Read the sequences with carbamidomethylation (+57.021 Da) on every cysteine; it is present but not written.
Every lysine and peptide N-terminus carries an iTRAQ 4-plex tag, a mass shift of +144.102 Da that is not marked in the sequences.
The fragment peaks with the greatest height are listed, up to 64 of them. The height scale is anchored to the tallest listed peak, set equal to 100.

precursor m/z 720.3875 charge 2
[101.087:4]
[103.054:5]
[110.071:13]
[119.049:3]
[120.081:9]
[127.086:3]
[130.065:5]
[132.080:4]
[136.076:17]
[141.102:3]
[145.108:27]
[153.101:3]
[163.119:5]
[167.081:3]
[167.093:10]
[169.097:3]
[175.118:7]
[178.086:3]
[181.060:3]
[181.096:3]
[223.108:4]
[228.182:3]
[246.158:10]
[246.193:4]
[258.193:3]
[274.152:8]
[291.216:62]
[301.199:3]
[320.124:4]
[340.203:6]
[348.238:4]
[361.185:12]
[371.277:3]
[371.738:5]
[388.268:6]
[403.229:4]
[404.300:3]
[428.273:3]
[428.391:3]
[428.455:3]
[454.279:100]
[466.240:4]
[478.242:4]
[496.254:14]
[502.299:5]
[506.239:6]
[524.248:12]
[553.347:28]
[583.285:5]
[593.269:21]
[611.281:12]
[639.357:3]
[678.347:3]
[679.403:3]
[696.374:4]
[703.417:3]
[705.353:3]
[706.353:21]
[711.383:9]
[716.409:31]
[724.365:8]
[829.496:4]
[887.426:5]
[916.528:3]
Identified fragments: y1+ at 291.216, y2+ at 454.279, y3+ at 553.347, y4+ at 716.409, y5+ at 829.496, y6+ at 916.528, b1+ at 274.152, b2+ at 361.185, b3+ at 524.248, b4+ at 611.281, b5+ at 724.365, b6+ at 887.426, b3-H2O+ at 506.239, b4-H2O+ at 593.269, b5-H2O+ at 706.353, a1+ at 246.158, a3+ at 496.254, a4+ at 583.285, a5+ at 696.374, precursor-H2O++ at 711.383, immonium Y at 136.076, intact tag at 145.108
Peptide call: ESYSIYVYK (confidence 99%)
Mods: only the fixed ones
Calculated mass: 1438.7588 Da
Precursor mass error: +1.2 ppm
Matched intensity: 71%
Backbone bonds with an ion: 8 of 8
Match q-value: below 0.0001
Precursor neutral mass: 1438.760 Da

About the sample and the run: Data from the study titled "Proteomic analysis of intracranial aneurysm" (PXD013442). Sample species: Homo sapiens. Sample details: material: brain vessel tissue; groups in itraq mix: control and three intracranial aneurysm subgroups (pooled). The protein sample was treated with trypsin for digestion. Instrument = LTQ Orbitrap; fragmentation = HCD.